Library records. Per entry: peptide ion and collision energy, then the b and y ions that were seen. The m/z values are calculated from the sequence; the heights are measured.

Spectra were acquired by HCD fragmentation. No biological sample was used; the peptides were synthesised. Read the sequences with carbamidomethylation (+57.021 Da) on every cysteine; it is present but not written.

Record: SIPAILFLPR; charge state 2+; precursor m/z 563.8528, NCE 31
201.123 -> 10 [b2]; 272.172 -> 8 [y2]; 298.176 -> 1 [b3]; 369.213 -> 2 [b4]; 379.750 -> 1 [y6++]; 385.256 -> 9 [y3]; 463.795 -> 100 [y8++]; 482.297 -> 1 [b5]; 532.324 -> 37 [y4]; 645.408 -> 41 [y5];
758.492 -> 33 [y6]; 829.529 -> 17 [y7]; 926.582 -> 37 [y8]

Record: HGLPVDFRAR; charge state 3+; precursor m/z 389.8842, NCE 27
175.119 -> 2 [y1]; 195.088 -> 8 [b2]; 246.156 -> 1 [y2]; 275.166 -> 100 [y4++]; 308.172 -> 12 [b3]; 405.224 -> 1 [b4]; 430.741 -> 19 [y7++]; 487.283 -> 6 [y8++]; 515.793 -> 28 [y9++]; 619.320 -> 13 [b6]

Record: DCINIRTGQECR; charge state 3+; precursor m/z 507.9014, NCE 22
175.119 -> 1 [y1]; 276.065 -> 33 [b2]; 335.150 -> 2 [y2]; 389.149 -> 3 [b3]; 453.714 -> 12 [y7++]; 464.192 -> 1 [y3]; 503.192 -> 1 [b4]; 510.256 -> 13 [y8++]; 567.278 -> 75 [y9++]; 616.276 -> 1 [b5];
623.820 -> 100 [y10++]; 703.835 -> 2 [y11++]; 750.320 -> 2 [y6]

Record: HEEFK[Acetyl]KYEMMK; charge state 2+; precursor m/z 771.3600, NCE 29
147.113 -> 12 [y1]; 267.109 -> 100 [b2]; 278.153 -> 36 [y2]; 396.151 -> 24 [b3]; 409.194 -> 29 [y3]; 538.236 -> 13 [y4]; 567.267 -> 12 [b8++]; 632.787 -> 24 [b9++]; 698.307 -> 30 [b10++]; 701.300 -> 10 [y5];
702.831 -> 27 [y10++]; 713.325 -> 36 [b5]; 829.395 -> 26 [y6]; 841.420 -> 8 [b6]; 999.500 -> 24 [y7]; 1133.526 -> 25 [b8]; 1146.569 -> 33 [y8]; 1264.567 -> 10 [b9]; 1275.611 -> 93 [y9]; 1404.654 -> 34 [y10]

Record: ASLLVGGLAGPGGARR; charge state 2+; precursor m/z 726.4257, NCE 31
175.119 -> 100 [y1]; 272.160 -> 100 [b3]; 385.245 -> 100 [b4]; 590.849 -> 50 [y13++]; 968.538 -> 100 [y11]; 1050.594 -> 100 [b13]

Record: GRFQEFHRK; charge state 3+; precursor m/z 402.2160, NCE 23
220.640 -> 20 [y3++]; 294.174 -> 100 [y4++]; 440.273 -> 80 [y3]; 489.257 -> 40 [b4]; 587.341 -> 40 [y4]; 618.299 -> 100 [b5]

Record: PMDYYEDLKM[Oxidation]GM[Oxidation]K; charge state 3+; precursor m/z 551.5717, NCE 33
147.113 -> 44 [y1]; 229.101 -> 52 [b2]; 313.654 -> 21 [y5++]; 344.127 -> 100 [b3]; 351.170 -> 23 [y3]; 370.196 -> 84 [y6++]; 427.709 -> 7 [y7++]; 492.230 -> 7 [y8++]; 498.205 -> 49 [y4]; 507.191 -> 63 [b4];
573.762 -> 33 [y9++]; 626.300 -> 44 [y5]; 655.294 -> 31 [y10++]; 670.254 -> 28 [b5]; 712.807 -> 71 [y11++]; 739.384 -> 22 [y6]; 778.328 -> 54 [y12++]; 799.297 -> 17 [b6]; 854.411 -> 40 [y7]; 914.324 -> 54 [b7];
983.454 -> 46 [y8]; 1146.517 -> 20 [y9]

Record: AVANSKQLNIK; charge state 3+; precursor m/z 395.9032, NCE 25
147.113 -> 5 [y1]; 171.113 -> 13 [b2]; 260.197 -> 2 [y2]; 374.240 -> 2 [y3]; 415.758 -> 6 [y7++]; 472.780 -> 11 [y8++]; 487.324 -> 3 [y4]; 508.298 -> 100 [y9++]; 557.833 -> 17 [y10++]; 615.382 -> 5 [y5];
743.477 -> 2 [y6]; 830.509 -> 4 [y7]

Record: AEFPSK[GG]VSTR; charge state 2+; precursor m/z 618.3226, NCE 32
175.119 -> 5 [y1]; 201.087 -> 34 [b2]; 276.167 -> 2 [y2]; 348.155 -> 4 [b3]; 363.199 -> 8 [y3]; 396.222 -> 2 [y6++]; 444.749 -> 93 [y7++]; 462.267 -> 10 [y4]; 518.283 -> 38 [y8++]; 704.405 -> 8 [y5];
791.437 -> 25 [y6]; 888.490 -> 100 [y7]; 1035.558 -> 17 [y8]

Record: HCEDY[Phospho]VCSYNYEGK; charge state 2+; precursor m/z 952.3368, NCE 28
147.113 -> 11 [y1]; 204.134 -> 95 [y2]; 298.097 -> 100 [b2]; 333.177 -> 46 [y3]; 496.240 -> 38 [y4]; 542.166 -> 49 [b4]; 610.283 -> 58 [y5]; 773.346 -> 14 [y6]; 785.196 -> 41 [b5]; 786.252 -> 8 [b11++];
860.378 -> 36 [y7]; 883.807 -> 9 [y13++]; 884.264 -> 84 [b6]; 1020.409 -> 43 [y8]; 1044.295 -> 55 [b7]; 1131.327 -> 10 [b8]; 1294.391 -> 15 [b9]; 1362.507 -> 20 [y10]; 1408.433 -> 35 [b10]; 1477.534 -> 11 [y11];
1571.497 -> 15 [b11]; 1606.577 -> 13 [y12]; 1700.539 -> 10 [b12]

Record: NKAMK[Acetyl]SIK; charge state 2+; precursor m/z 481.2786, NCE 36
147.113 -> 45 [y1]; 243.145 -> 8 [b2]; 260.197 -> 9 [y2]; 314.182 -> 10 [b3]; 347.229 -> 12 [y3]; 424.257 -> 13 [y7++]; 517.334 -> 14 [y4]; 648.375 -> 54 [y5]; 719.412 -> 100 [y6]

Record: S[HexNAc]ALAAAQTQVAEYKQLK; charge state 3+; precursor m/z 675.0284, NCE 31
147.113 -> 43 [y1]; 260.197 -> 21 [y2]; 388.255 -> 17 [y3]; 516.350 -> 19 [y4]; 668.367 -> 35 [y11++]; 679.414 -> 36 [y5]; 703.886 -> 59 [y12++]; 739.404 -> 90 [y13++]; 774.923 -> 56 [y14++]; 808.456 -> 34 [y6];
831.465 -> 50 [y15++]; 879.493 -> 100 [y7]; 978.562 -> 27 [y8]; 1106.620 -> 32 [y9]; 1207.668 -> 78 [y10]; 1335.727 -> 54 [y11]; 1406.764 -> 63 [y12]; 1477.801 -> 16 [y13]; 1548.838 -> 12 [y14]

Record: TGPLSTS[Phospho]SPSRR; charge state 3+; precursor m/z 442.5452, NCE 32
159.076 -> 93 [b2]; 175.119 -> 100 [y1]; 256.129 -> 37 [b3]; 258.156 -> 13 [y4++]; 301.672 -> 48 [y5++]; 456.245 -> 16 [b5]; 479.211 -> 26 [y8++]; 515.305 -> 24 [y4]; 584.280 -> 10 [y10++]; 602.337 -> 20 [y5]

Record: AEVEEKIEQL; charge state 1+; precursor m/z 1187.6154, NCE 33
201.087 -> 47 [b2]; 260.160 -> 5 [y2]; 300.155 -> 44 [b3]; 429.198 -> 59 [b4]; 558.241 -> 50 [b5]; 630.382 -> 27 [y5]; 686.336 -> 27 [b6]; 759.425 -> 11 [y6]; 799.420 -> 100 [b7]; 888.467 -> 7 [y7];
928.462 -> 57 [b8]; 1056.521 -> 13 [b9]